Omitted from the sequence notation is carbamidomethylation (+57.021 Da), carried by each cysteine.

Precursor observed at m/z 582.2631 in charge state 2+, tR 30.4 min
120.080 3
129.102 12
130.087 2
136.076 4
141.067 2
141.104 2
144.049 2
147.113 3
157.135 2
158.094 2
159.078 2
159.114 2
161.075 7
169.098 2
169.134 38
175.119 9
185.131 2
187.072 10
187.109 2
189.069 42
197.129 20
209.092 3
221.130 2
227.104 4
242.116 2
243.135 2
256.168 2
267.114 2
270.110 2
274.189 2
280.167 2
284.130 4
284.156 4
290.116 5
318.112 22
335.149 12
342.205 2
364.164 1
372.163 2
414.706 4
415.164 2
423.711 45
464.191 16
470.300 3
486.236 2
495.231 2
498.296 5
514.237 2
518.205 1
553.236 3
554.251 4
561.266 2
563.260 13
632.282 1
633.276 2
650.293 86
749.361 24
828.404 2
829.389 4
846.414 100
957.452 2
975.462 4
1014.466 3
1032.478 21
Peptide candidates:
#1 MGEPVSVECR (99%)
PTMs: only the fixed ones; From protein: Ig-like domain-containing protein (LOC127354607, A0A8C4IK33); Measured neutral mass: 1162.512 Da
Marked peaks:
- 175.119: y1 +R
- 335.149: y2 +C
- 464.191: y3 +E
- 563.260: y4 +V
- 650.293: y5 +S
- 749.361: y6 +V
- 846.414: y7 +P
- 423.711: y7 2+
- 975.462: y8 +E
- 1032.478: y9 +G
- 189.069: b2 +MG
- 318.112: b3 +E
- 415.164: b4 +P
- 514.237: b5 +V
- 158.094: y1-NH3
- 632.282: y5-H2O
- 828.404: y7-H2O
- 414.706: y7-H2O 2+
- 957.452: y8-H2O
- 1014.466: y9-H2O
- 161.075: a2
- 290.116: a3
- 486.236: a5
- 159.078: internal GE-CO
- 159.114: internal VS-CO
- 169.098: internal VS-H2O
- 169.134: internal PV-CO
- 187.072: internal GE
- 187.109: internal VS
- 197.129: internal PV
- 209.092: internal EP-H2O
- 227.104: internal EP

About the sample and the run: Material from Dicentrarchus labrax was analysed. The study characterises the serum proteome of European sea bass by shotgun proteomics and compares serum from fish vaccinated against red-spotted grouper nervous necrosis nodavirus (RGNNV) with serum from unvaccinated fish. Experimental condition: material: blood serum. Proteolytic enzyme: trypsin. Data acquired on Orbitrap Exploris 480.